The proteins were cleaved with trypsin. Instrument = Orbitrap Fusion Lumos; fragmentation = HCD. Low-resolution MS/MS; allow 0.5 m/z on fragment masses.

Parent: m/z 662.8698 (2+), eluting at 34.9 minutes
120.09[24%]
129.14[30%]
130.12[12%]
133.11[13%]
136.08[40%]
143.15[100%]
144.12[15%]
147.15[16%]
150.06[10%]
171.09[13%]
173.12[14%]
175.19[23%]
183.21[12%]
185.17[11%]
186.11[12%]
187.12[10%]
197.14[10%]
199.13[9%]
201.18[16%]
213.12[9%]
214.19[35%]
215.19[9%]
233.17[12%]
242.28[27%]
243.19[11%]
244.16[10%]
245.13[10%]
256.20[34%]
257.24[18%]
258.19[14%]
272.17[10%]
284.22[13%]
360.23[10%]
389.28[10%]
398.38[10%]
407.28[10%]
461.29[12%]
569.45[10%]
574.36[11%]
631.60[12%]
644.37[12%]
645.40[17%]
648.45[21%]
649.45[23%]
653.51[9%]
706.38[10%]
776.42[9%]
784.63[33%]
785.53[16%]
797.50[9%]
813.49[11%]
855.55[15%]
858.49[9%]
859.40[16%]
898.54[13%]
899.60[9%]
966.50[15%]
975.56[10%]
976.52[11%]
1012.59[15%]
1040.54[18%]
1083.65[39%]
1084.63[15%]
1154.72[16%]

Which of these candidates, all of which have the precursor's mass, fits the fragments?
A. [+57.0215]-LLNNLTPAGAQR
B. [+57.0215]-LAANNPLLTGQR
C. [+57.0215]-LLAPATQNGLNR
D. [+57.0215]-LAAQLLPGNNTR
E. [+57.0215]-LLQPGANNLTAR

(B)
Ion types: b and y; matched: 7 for A, 11 for B, 4 for C, 6 for D and 5 for E.

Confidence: 85%
What each peak is: [(143.15, "a1"), (1083.65, "y10"), (214.19, "a2"), (784.63, "y7"), (242.28, "b2"), (175.19, "y1"), (785.53, "y7 isotope"), (1154.72, "y11"), (1012.59, "y9"), (1084.63, "y10 isotope"), (171.09, "b1"), (898.54, "y8"), (461.29, "y4"), (574.36, "y5"), (360.23, "y3"), (899.60, "y8 isotope")]